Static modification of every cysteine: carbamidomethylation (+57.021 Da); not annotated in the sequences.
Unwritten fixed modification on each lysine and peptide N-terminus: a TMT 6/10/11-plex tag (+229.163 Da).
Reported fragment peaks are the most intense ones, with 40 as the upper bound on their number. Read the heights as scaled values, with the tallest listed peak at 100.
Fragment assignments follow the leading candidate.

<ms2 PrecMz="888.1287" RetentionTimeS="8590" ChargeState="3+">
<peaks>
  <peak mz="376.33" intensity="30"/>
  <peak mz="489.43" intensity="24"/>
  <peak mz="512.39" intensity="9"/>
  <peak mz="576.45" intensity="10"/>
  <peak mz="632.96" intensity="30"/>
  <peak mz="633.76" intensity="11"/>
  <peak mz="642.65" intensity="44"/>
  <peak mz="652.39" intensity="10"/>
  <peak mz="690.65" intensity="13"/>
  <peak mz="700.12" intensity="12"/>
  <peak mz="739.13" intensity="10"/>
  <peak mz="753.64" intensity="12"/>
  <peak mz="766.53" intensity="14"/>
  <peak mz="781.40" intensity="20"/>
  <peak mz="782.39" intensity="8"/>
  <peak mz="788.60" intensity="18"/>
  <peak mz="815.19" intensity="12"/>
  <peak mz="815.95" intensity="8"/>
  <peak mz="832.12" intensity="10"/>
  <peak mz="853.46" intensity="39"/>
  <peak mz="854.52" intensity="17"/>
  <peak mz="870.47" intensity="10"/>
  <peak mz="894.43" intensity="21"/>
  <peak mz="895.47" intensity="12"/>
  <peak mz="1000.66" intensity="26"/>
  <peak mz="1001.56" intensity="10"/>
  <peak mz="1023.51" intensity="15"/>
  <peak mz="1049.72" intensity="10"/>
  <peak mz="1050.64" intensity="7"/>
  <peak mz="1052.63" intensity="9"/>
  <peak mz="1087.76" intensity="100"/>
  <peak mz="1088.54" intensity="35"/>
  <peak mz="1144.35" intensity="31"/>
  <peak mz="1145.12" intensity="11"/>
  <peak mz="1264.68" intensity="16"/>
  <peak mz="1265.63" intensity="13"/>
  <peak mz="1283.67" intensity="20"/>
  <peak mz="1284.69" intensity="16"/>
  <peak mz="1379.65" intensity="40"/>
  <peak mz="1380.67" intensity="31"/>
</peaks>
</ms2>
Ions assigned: 1087.76 is b17++ or y7; 642.65 is y9++; 1379.65 is b10; 853.46 is y5; 1380.67 is b10 M+1; 1144.35 is b18++; 632.96 is b9++; 376.33 is y1; 1000.66 is y6; 489.43 is y2; 894.43 is b6; 1283.67 is y9; 781.40 is b5; 788.60 is b12++; 854.52 is y5 M+1; 1264.68 is b9; 1284.69 is y9 M+1; 1023.51 is b7; 766.53 is y4; 690.65 is b10++; 1265.63 is b9 M+1; 895.47 is b6 M+1; 700.12 is y10++; 576.45 is b8++; 652.39 is y3; 832.12 is b13++; 1001.56 is y6 M+1; 739.13 is b11++; 512.39 is b7++; 782.39 is b5 M+1
Putative peptide: M[Oxidation]GM[Oxidation]SIIEQLDPVSFSNYLK
Estimated probability: 90%
Formula: C113[13C]8H194N24[15N]2O36S2 | Calculated monoisotopic mass: 2661.3800 Da | Error: -5.9 ppm | Intensity explained: 84% | Cleavages seen: 14 of 18 | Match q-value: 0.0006 | From protein: Protein MEMO1 (MEMO1, Q9Y316) | Position in protein: 219-237 | Organism: Homo sapiens | Residues the ladder does not order: M1-I5

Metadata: The sample was sourced from Homo sapiens. Experimental condition: fraction: 18. Proteins were proteolysed with trypsin. Fragmentation: CID; instrument: Orbitrap Fusion Lumos. Low-resolution MS/MS; allow 0.5 m/z on fragment masses.